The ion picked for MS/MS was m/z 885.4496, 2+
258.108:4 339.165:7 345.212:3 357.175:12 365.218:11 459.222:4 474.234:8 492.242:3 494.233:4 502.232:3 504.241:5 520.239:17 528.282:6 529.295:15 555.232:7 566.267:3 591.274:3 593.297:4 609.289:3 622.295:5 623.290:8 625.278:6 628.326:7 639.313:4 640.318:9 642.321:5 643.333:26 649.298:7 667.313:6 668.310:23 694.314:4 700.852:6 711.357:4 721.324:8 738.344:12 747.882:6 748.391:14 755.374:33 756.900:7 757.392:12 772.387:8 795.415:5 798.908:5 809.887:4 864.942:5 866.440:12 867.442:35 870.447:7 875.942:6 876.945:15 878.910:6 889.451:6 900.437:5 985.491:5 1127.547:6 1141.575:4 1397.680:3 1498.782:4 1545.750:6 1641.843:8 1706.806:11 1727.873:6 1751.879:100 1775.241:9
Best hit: EQLKEELQENPSTPK, probability 99%
Modifications: none
Monoisotopic mass: 1768.8843 Da
Share of listed intensity explained: 20%
Bonds covered: 7 of 14
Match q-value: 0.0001
Protein's organism: Mus musculus
Measured neutral mass: 1768.885 Da
Order not shown by the fragments: E1-Q2, L3-E5, E6-L7, P11-S12, T13-K15
Annotated peaks:
258.108	b2
345.212	y3
529.295	y5
628.326	b5
643.333	y6
747.882	y13-H2O++
748.391	y13-NH3++
756.900	y13++
772.387	y7
870.447	b7
876.945	parent-NH3++
900.437	y8
1127.547	b9

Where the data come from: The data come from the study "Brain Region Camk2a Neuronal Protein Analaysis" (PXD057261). Species sampled: Mus musculus. Brain tissue sonicated in urea/SDS lysis buffer, lipid and nucleic acid removal, pre-clearing, enrichment of azide-labelled proteins on DBCO agarose beads, digestion, desalting; nanoElute C18 25 cm, 32 min gradient, timsTOF Pro DDA-PASEF. The sample: extract: BONCAT-labelled protein enrichment (DBCO beads). The digestion used trypsin. The mass spectrometer was timsTOF Pro.